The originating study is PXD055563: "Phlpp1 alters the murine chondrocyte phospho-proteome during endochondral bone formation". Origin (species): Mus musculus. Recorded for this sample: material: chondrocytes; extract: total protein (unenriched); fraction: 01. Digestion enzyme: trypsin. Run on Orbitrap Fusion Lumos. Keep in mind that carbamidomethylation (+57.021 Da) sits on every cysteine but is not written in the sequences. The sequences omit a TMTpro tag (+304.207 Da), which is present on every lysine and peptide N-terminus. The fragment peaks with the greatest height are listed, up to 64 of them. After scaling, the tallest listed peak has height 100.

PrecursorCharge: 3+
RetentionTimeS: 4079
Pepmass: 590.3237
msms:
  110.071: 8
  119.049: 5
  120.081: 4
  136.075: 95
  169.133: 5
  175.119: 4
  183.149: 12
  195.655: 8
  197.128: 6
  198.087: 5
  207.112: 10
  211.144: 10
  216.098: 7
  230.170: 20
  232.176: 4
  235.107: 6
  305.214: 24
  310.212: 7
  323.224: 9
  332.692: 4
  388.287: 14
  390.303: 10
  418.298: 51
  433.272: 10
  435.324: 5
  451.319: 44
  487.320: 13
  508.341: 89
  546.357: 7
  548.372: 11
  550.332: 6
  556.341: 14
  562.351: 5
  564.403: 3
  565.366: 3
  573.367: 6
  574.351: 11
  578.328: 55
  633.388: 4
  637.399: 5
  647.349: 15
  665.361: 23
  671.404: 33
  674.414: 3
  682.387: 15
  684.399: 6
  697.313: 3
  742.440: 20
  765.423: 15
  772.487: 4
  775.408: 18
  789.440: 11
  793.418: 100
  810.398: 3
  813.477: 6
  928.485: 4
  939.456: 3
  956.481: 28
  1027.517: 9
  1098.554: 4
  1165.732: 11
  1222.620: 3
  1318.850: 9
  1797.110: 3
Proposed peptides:
1. ICSQYAAYGK, confident
Calculated mass: 1767.9475 Da
Error: +1.0 ppm
Bonds covered: 9 of 9
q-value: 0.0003
From protein: Vitamin D-binding protein (GC, Q3MHN5)
Residues: 219-228
Species: Bos taurus
Explained peaks:
| m/z | ion |
|---|---|
| 136.075 | Y immonium |
| 198.087 | SQ-H2O internal |
| 207.112 | YA-CO internal |
| 216.098 | SQ internal |
| 235.107 | YA internal |
| 305.214 | cleaved tag |
| 390.303 | a1+ |
| 418.298 | b1+ |
| 451.319 | y1+ |
| 508.341 | y2+ |
| 550.332 | a2+ |
| 578.328 | b2+ |
| 647.349 | b3-H2O+ |
| 665.361 | b3+ |
| 671.404 | y3+ |
| 742.440 | y4+ |
| 765.423 | a4+ |
| 775.408 | b4-H2O+ |
| 793.418 | b4+ |
| 813.477 | y5+ |
| 928.485 | a5+ |
| 939.456 | b5-NH3+ |
| 956.481 | b5+ |
| 1027.517 | b6+ |
| 1098.554 | b7+ |